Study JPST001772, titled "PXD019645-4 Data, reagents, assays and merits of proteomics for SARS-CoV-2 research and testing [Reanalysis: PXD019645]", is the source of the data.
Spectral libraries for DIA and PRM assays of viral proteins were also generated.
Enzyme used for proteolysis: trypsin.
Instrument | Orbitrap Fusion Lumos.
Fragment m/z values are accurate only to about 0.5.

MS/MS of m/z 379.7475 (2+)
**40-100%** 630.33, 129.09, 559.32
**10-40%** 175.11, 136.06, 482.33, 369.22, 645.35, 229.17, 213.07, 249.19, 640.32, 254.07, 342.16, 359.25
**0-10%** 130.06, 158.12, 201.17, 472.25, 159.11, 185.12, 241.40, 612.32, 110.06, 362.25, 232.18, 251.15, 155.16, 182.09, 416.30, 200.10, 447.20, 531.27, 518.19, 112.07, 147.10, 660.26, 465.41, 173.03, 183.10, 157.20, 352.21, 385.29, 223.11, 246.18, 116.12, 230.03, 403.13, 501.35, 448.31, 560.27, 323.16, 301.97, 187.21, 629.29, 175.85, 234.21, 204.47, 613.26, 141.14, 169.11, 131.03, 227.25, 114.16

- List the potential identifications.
  * KASILAR (99%)

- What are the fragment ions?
  158.12 is y1-NH3, 175.11 is y1, 182.09 is b2-H2O, 200.10 is b2, 229.17 is y2-NH3, 246.18 is y2, 342.16 is y3-NH3, 359.25 is y3, 472.25 is y4, 559.32 is y5, 560.27 is y5 M+1, 612.32 is y6-H2O, 630.33 is y6